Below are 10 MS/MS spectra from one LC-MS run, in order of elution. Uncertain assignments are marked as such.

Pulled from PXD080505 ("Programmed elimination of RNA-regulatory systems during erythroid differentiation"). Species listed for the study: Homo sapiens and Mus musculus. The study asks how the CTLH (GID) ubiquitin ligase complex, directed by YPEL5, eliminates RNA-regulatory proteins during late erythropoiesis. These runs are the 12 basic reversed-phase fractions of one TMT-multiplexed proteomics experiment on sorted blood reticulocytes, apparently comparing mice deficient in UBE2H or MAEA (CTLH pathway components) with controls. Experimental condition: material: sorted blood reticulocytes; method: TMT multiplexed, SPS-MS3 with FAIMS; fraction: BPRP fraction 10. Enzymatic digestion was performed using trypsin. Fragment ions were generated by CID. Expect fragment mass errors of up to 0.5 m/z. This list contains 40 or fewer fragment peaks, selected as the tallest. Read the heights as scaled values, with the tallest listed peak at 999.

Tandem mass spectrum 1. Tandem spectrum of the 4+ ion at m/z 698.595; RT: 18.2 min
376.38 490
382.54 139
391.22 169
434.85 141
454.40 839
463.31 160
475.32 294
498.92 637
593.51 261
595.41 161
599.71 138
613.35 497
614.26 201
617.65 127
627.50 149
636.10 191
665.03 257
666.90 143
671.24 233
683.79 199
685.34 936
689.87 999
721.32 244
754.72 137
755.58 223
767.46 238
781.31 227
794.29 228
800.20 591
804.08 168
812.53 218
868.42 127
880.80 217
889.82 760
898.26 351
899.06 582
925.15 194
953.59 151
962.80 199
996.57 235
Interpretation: (tmt)-APNTPASGANGDGSMSQ(-nh3)TQSGSTVK(tmt)
How sure: speculative, 15%
Next best: (tmt)-APNTPASGANGDGSMSQTQ(-nh3)SGSTVK(tmt), speculative, 10%; (tmt)-APNTPASGAN(-nh3)GDGSMSQTQSGSTVK(tmt), speculative, 10%
Assigned peaks for the leading candidate: b9 2+ 498.92, b4 613.35, y1 376.38, y16 2+ 898.26, y2 475.32, b9 996.57, b6 781.31, y13 2+ 755.58, b4 M+1 614.26, y14-H2O 2+ 804.08, b4-H2O 595.41, y18-H2O 2+ 953.59, b7 868.42

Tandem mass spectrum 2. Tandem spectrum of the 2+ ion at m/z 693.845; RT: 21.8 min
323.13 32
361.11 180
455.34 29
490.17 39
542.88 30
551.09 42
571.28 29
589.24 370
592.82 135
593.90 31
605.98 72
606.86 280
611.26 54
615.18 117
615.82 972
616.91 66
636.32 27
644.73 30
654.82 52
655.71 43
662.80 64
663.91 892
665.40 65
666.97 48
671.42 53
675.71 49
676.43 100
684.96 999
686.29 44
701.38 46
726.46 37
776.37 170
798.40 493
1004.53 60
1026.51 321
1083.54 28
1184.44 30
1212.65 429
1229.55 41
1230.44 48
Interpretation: (tmt)-FVGQDVEGER, carrying a sodium ion in place of a proton (+21.982 Da) at an undetermined site
How sure: good, 90%
Assigned peaks: p-H2O 2+ 684.96, b5 798.40, b9 1212.65, y5 589.24, b7 1026.51, y3 361.11, y4 490.17, y6 726.46, y5-H2O 571.28, b8 1083.54

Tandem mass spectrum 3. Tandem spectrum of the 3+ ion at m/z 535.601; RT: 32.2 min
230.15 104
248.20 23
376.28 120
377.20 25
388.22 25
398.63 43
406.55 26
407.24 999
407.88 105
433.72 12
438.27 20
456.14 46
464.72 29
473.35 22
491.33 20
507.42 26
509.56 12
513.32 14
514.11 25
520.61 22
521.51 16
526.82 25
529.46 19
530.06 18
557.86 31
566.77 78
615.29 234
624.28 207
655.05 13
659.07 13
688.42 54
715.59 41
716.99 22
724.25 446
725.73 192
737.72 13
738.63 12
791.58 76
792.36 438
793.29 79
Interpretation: (tmt)-FYHDWNDK(tmt) with a sodium ion in place of a proton (+21.982 Da); the site is not settled
How sure: good, 90%
Assigned peaks: b4 2+ 407.24, y1 376.28, y4 791.58, b6 2+ 557.86, y5 2+ 464.72, y2-H2O 473.35, y2 491.33

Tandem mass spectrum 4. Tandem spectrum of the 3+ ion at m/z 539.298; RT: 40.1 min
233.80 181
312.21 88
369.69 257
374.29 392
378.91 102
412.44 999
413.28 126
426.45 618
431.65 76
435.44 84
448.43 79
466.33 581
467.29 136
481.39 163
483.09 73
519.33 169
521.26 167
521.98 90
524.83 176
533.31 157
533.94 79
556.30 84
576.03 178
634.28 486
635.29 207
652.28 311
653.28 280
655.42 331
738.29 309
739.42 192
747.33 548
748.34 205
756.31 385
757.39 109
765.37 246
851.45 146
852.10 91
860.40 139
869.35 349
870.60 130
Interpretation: (tmt)-YYVTIID(-h2o)APGHR
How sure: tentative, 55%
Assigned peaks: y4 466.33, y7 747.33, y6 634.28, y7 2+ 374.29, b4 756.31, b5 869.35, b3 655.42, b4-H2O 738.29, y6 M+1 635.29, y7 M+1 748.34, b4-H2O M+1 739.42, y4 2+ 233.80, b8 2+ 576.03, y5-H2O 519.33, y9 2+ 481.39, p-H2O 3+ 533.31, b5-H2O 851.45, y8 860.40, y4 M+1 467.29, b4 M+1 757.39, y10-H2O 2+ 521.98, y2 312.21, b2 556.30, y4-H2O 448.43, b6-H2O 2+ 483.09

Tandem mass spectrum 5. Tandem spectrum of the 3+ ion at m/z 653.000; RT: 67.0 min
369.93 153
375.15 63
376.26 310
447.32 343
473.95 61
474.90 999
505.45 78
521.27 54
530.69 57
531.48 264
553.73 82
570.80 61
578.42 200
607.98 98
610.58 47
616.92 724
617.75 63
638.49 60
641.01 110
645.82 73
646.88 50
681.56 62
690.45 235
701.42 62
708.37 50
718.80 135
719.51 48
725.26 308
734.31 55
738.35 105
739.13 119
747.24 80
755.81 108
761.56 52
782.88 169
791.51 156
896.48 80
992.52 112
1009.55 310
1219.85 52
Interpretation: YTQQGFGNLPIC(cam)MAK(tmt)
How sure: firm, 99%
Formula: C84[13C]4H138N21[15N]O24S2
Backbone bonds with an ion: 9 of 14
Residues the ladder does not order: Y1-Q4, G5-F6, G7-N8
Assigned peaks: y6 2+ 474.90, y9 2+ 616.92, y2 447.32, y1 376.26, b9 1009.55, b6 725.26, y7 2+ 531.48, y10 2+ or b12 2+ 690.45, y3 578.42, b14 2+ 791.51, y4 2+ 369.93, y11 2+ 718.80, b9-NH3 992.52, b13 2+ 755.81, y4 738.35, b10 2+ 553.73, b8 896.48, b9 2+ 505.45, b3-H2O 375.15, b4 521.27, b11 1219.85, b6-NH3 708.37, b11 2+ 610.58

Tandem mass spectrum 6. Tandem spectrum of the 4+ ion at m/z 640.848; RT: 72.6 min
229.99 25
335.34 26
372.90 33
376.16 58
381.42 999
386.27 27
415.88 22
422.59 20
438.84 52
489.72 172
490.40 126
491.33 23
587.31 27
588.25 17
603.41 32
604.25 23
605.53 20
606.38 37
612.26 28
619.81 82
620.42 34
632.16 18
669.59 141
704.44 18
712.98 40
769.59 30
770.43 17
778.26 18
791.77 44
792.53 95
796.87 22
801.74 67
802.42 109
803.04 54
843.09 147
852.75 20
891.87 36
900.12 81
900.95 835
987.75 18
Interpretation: (tmt)-K(tmt)FEDFLVSMEN(deam)NRDK(tmt)
How sure: fair, 80%
Next best: (tmt)-K(tmt)FEDFLVSMENN(deam)RDK(tmt), speculative, 20%
Assigned peaks for the leading candidate: y4 2+ 381.42, b11 2+ 900.95, b4 2+ 489.72, b10 2+ 843.09, b7 2+ 669.59, b6 2+ 619.81, y1 376.16, y5 2+ 438.84, y11 2+ 791.77, b8 2+ 712.98, y8-H2O 2+ 603.41, b9-H2O 2+ 769.59, y8 2+ 612.26, b1 587.31

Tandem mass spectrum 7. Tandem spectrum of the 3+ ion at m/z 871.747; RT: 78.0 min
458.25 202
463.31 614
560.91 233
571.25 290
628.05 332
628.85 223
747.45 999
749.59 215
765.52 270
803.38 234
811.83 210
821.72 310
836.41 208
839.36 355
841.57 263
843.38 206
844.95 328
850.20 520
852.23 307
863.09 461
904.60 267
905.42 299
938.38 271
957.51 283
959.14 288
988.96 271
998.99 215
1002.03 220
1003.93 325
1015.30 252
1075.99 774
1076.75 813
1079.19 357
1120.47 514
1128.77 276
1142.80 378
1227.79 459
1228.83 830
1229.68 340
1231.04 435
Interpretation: (tmt)-VEC(cam)FPEESSALVEFC(cam)DSK(tmt) with a sodium ion in place of a proton (+21.982 Da); the site is not settled
How sure: tentative, 40%
Assigned peaks: y11 2+ 747.45, b16 2+ 1075.99, y2 463.31, b7 1120.47, y17 2+ 1142.80, b14 2+ 938.38, b4 765.52, b7 2+ 560.91, y12 2+ 811.83, b2 458.25

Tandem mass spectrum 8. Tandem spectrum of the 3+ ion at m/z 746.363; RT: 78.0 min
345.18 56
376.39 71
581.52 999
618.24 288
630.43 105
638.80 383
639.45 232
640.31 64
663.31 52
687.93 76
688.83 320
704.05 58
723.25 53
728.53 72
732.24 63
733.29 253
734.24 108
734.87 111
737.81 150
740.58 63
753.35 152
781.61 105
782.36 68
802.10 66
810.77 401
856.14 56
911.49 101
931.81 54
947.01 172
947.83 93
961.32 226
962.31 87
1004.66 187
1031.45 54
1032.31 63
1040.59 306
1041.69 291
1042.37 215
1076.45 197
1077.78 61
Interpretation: none found

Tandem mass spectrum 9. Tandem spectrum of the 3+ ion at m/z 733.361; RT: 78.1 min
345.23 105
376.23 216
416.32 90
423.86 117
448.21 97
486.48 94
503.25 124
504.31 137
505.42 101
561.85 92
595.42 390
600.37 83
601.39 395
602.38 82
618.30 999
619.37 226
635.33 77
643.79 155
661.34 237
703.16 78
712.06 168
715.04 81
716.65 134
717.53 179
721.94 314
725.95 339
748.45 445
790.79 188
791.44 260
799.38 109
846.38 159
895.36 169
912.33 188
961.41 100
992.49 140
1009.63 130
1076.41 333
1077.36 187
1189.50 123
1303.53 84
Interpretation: (tmt)-DASDDLDDLNFFN(-nh3)QK(tmt)
How sure: fair, 75%
Assigned peaks: b4 618.30, y4 748.45, y3 601.39, b9 2+ 595.42, b11 2+ 725.95, b8 1076.41, y1 376.23, b14 2+ 912.33, y11 2+ or b12-H2O 2+ 790.79, b8 M+1 1077.36, y5 895.36, b6 846.38, y6-NH3 992.49, y2 504.31, y6 1009.63, b3 503.25, b9 1189.50, b6 2+ 423.86, b12 2+ 799.38, b1 345.23, b7 961.41, y5 2+ 448.21, y7 2+ 561.85, b2 416.32, b10 1303.53, y3 M+1 602.38

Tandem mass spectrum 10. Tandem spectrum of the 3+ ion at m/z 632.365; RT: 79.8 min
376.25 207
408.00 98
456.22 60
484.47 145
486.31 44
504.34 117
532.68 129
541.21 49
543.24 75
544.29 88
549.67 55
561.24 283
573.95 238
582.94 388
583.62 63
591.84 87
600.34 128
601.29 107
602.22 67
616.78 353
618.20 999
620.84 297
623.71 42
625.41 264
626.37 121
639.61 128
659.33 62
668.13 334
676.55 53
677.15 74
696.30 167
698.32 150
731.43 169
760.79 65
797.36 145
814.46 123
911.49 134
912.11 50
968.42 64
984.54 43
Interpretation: (tmt)-SSFFVNGLT(-h2o)LGGQK(tmt)
How sure: good, 90%
Formula: C82[13C]8H141N19[15N]2O23
Backbone bonds with an ion: 10 of 13
Residues the ladder does not order: S1-F4
Assigned peaks: y4 618.20, b9 2+ 582.94, b11 2+ 668.13, y3 561.24, b9-H2O 2+ 573.95, y1 376.25, y5 731.43, b12 2+ 696.30, b4 698.32, b5 797.36, b6 911.49, b10 2+ 639.61, y4-H2O 600.34, y6 814.46, y2 504.34, y6 2+ 408.00, y3-NH3 544.29, y3-H2O 543.24, b7 968.42, y9 2+ 549.67, y2-H2O 486.31, y8 984.54